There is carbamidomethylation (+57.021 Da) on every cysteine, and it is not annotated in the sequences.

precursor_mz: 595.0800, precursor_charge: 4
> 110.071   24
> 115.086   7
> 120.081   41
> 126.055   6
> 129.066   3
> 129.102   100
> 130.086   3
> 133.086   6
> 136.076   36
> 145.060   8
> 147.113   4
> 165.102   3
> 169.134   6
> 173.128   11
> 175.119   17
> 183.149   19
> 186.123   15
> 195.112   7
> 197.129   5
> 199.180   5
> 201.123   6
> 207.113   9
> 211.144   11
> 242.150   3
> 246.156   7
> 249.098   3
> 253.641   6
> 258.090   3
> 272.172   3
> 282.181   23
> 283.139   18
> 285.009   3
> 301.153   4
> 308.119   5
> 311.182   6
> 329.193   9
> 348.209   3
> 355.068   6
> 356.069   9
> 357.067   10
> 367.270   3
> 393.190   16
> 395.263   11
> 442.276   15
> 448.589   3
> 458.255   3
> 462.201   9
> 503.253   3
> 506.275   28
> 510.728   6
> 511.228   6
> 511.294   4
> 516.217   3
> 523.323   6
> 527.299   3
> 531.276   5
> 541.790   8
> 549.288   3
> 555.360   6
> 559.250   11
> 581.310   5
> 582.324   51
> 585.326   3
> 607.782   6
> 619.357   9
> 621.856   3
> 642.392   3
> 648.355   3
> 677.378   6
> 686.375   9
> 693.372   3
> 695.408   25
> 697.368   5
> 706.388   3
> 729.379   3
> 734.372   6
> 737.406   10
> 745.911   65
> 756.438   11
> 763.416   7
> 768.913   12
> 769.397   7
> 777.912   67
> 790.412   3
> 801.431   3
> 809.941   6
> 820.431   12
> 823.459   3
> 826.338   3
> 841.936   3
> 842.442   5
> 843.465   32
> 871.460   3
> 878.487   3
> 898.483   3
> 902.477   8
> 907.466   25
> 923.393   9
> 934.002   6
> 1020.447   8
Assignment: DGKPLALQPGRHTVSGGSLLM[Oxidation]AR (0.90)
Chemical formula: C101H173N33O31S; Theoretical neutral mass: 2376.2696 Da; Precursor mass error: +8.9 ppm; Protein match: Roundabout homolog 4 (ROBO4, Q8WZ75); Position in protein: 174-196; Organism: Homo sapiens; Neutral mass: 2376.291 Da; Residues the ladder does not order: D1-K3, P4-L5, G10-T13
Fragment matches: 175.119 y1 +R, 246.156 y2 +A, 393.190 y3 +M[Oxidation], 506.275 y4 +L, 253.641 y4 2+, 619.357 y5 +L, 706.388 y6 +S, 763.416 y7 +G, 820.431 y8 +G, 907.466 y9 +S, 729.379 y14 2+, 777.912 y15 2+ +P, 841.936 y16 2+ +Q, 898.483 y17 2+ +L, 934.002 y18 2+ +A, 301.153 b3 +DGK, 511.294 b5 +PL, 582.324 b6 +A, 695.408 b7 +L, 348.209 b7 2+, 823.459 b8 +Q, 686.375 b13 2+, 329.193 y3-CH4SO, 442.276 y4-CH4SO, 555.360 y5-CH4SO, 642.392 y6-CH4SO, 756.438 y8-CH4SO, 843.465 y9-CH4SO, 745.911 y15-CH4SO 2+, 768.913 y15-H2O 2+, 769.397 y15-NH3 2+, 809.941 y16-CH4SO 2+, 283.139 b3-H2O, 677.378 b13-H2O 2+, 871.460 b18-NH3 2+, 145.060 a2, 282.181 int(PLA), 311.182 int(PGR), 395.263 int(PLAL), 523.323 int(PLALQ), 549.288 int(PGRHT), 648.355 int(PGRHTV), 110.071 imm. H

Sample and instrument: Taxonomy: Homo sapiens. Urine ultrafiltration separating proteins (retentate, digested) from endogenous peptides (filtrate); each fractionated into pooled fractions (3-5, 6, 7-9); LC-MS/MS on Q Exactive, duplicate injections. Experimental condition: material: urine; clinical group: healthy; extract: protein fraction (ultrafiltration retentate, digested); fraction: fraction 7-9; method: LC-MS/MS, Q Exactive. Fragmentation type: HCD.